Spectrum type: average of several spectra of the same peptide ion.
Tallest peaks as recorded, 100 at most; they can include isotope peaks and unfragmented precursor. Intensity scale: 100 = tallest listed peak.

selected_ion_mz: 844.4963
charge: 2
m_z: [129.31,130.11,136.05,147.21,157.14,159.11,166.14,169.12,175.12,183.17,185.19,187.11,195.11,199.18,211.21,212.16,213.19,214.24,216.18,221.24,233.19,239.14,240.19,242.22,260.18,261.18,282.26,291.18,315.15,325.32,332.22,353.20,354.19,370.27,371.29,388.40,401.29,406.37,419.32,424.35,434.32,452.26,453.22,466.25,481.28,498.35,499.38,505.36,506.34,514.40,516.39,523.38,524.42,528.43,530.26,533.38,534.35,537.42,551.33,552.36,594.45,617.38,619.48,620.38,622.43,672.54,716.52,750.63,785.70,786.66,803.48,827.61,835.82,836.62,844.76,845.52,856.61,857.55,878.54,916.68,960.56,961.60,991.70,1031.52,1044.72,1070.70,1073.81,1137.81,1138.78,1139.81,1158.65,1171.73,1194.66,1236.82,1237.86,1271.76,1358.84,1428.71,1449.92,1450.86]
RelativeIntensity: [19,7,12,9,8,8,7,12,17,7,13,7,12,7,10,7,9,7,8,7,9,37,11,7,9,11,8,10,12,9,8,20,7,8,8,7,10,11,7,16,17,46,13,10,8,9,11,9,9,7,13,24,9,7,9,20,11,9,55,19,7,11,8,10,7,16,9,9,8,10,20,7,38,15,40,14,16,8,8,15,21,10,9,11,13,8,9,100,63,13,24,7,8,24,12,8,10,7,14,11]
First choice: HTNVVPAIALGVQQLK
Posterior probability: 99%
Chemical formula: C76H130N22O21
Calculated monoisotopic mass: 1686.9781 Da
Residues whose order the peaks leave open: H1-T2, P6-I8, A9-L10, G11-V12
Fragment ions: 147.21 [y1], 211.21 [a2], 221.24 [b2-H2O], 239.14 [b2], 242.22 [y2-H2O], 260.18 [y2], 353.20 [b3], 370.27 [y3-H2O], 371.29 [y3-NH3], 388.40 [y3], 424.35 [a4], 434.32 [b4-H2O], 452.26 [b4], 453.22 [b4 M+1], 498.35 [y4-H2O], 499.38 [y4-NH3], 516.39 [y4], 523.38 [a5], 533.38 [b5-H2O], 551.33 [b5], 552.36 [b5 M+1], 620.38 [a6], 672.54 [y6], 835.82 [prec-H2O^2], 856.61 [y8], 857.55 [y8 M+1], 1137.81 [y11], 1138.78 [y11 M+1], 1236.82 [y12], 1237.86 [y12 M+1], 1428.71 [b14], 1449.92 [y14], 1450.86 [y14 M+1]

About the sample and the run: The material is from Zea mays. Fragmentation type: HCD. MS2 resolution: low (0.5 m/z tolerance).